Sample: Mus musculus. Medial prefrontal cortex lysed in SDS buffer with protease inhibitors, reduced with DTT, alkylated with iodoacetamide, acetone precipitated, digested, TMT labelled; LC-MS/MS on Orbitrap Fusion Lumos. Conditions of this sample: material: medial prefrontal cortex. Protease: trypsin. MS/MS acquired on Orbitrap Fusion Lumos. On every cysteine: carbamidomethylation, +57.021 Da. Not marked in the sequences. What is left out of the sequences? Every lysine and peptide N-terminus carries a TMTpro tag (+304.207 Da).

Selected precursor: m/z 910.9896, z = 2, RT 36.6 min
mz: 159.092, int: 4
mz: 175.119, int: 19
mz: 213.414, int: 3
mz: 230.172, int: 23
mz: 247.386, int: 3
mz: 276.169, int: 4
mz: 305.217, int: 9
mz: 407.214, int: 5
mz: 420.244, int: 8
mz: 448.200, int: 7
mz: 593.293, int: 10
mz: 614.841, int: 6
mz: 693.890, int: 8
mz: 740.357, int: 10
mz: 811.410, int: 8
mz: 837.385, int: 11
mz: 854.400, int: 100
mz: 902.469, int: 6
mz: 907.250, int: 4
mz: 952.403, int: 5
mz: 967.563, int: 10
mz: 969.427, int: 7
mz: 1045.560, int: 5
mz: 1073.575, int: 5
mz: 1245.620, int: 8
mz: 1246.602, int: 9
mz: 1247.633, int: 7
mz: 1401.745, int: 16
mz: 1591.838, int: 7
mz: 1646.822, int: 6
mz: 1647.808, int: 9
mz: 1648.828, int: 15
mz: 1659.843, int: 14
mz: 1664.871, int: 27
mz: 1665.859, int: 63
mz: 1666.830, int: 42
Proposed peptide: DKDNFWMTR
P(correct): 0.99
Runners-up: none in contention
Modified residues: only the fixed ones | Molecular formula: C69[13C]14H127N17[15N]4O22S | Monoisotopic mass: 1819.9536 Da | Precursor mass error: +6.0 ppm | Bond coverage: 8 of 8 | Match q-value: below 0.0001 | Protein: Actin-related protein 2 (Actr2, P61161) | Position in protein: 367-375 | Order not fixed by the main ion series: none
Fragment ions:
mz: 159.092, int: 4 <immonium W>
mz: 175.119, int: 19 <y1>
mz: 213.414, int: 3 <n/a>
mz: 230.172, int: 23 <n/a>
mz: 247.386, int: 3 <n/a>
mz: 276.169, int: 4 <y2>
mz: 305.217, int: 9 <cleaved tag>
mz: 407.214, int: 5 <y3>
mz: 420.244, int: 8 <b1>
mz: 448.200, int: 7 <internal-NFW>
mz: 593.293, int: 10 <y4>
mz: 614.841, int: 6 <b5^2>
mz: 693.890, int: 8 <n/a>
mz: 740.357, int: 10 <y5>
mz: 811.410, int: 8 <n/a>
mz: 837.385, int: 11 <y6-NH3>
mz: 854.400, int: 100 <y6>
mz: 902.469, int: 6 <precursor-NH3^2>
mz: 907.250, int: 4 <n/a>
mz: 952.403, int: 5 <y7-NH3>
mz: 967.563, int: 10 <b3>
mz: 969.427, int: 7 <y7>
mz: 1045.560, int: 5 <n/a>
mz: 1073.575, int: 5 <n/a>
mz: 1245.620, int: 8 <n/a>
mz: 1246.602, int: 9 <n/a>
mz: 1247.633, int: 7 <n/a>
mz: 1401.745, int: 16 <y8>
mz: 1591.838, int: 7 <n/a>
mz: 1646.822, int: 6 <b8>
mz: 1647.808, int: 9 <n/a>
mz: 1648.828, int: 15 <n/a>
mz: 1659.843, int: 14 <n/a>
mz: 1664.871, int: 27 <n/a>
mz: 1665.859, int: 63 <n/a>
mz: 1666.830, int: 42 <n/a>